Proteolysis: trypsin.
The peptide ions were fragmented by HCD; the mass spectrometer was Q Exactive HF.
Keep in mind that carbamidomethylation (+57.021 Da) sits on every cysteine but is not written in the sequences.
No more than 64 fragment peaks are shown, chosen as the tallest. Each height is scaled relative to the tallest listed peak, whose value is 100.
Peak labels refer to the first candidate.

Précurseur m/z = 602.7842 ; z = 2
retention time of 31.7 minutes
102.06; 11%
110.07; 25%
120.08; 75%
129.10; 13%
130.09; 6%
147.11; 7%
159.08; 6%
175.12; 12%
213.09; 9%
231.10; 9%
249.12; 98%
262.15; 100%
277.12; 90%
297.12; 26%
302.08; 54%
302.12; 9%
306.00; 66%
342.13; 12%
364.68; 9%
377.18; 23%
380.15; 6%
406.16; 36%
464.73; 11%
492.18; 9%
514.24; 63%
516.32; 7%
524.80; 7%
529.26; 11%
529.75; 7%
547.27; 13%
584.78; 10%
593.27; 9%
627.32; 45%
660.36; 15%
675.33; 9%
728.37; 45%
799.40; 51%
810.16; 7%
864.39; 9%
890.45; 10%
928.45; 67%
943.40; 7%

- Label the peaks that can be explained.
  262.15 (y2), 249.12 (a2), 277.12 (b2), 120.08 (F immonium), 928.45 (y8), 514.24 (y4), 799.40 (y7), 728.37 (y6), 627.32 (y5), 406.16 (b3), 110.07 (H immonium), 377.18 (y3), 175.12 (y1), 464.73 (y8++), 102.06 (E immonium), 529.26 (y9++), 364.68 (y6++), 943.40 (b8)

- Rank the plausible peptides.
  #1 FEEATIHDSR - 0.99